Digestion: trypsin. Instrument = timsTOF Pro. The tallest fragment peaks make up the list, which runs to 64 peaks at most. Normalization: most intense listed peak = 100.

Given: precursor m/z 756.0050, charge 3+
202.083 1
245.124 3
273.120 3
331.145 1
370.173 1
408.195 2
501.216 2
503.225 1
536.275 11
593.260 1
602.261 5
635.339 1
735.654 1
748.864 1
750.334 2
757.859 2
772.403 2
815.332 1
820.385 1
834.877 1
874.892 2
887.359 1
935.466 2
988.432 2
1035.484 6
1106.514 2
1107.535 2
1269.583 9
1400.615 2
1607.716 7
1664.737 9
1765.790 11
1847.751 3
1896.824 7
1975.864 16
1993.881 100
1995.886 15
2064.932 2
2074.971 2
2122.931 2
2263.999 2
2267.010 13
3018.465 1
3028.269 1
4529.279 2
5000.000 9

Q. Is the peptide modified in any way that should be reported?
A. Yes; carbamidomethylation on C10.

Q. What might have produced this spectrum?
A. SGGAPMTGPC(+57.02)NEATYHVPYEK
Confidence: 99%

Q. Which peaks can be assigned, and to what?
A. b(3) (202.08), a(4) (245.12), b(4) (273.12), b(5) (370.17), b(6) (501.22), y(4) (536.28), b(7) (602.26), y(5) (635.34), precursor-NH3 3+ (750.33), y(6) (772.40), y(15)-NH3 2+ (874.89), y(7) (935.47), y(17)-H2O 2+ (988.43), y(9) (1107.54), y(13) (1607.72), y(14) (1664.74), y(15) (1765.79), y(16) (1896.82), y(17)-H2O (1975.86), y(17) (1993.88), y(18) (2064.93)

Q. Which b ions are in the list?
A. b3, b4, b5, b6 and b7.

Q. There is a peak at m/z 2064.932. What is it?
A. The peak at m/z 2064.932 is assigned to y(18), which represents the last 18 residues (APMTGPCNEATYHVPYEK), charge 1+.

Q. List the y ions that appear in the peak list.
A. y4, y5, y6, y7, y9, y13, y14, y15, y16, y17 and y18.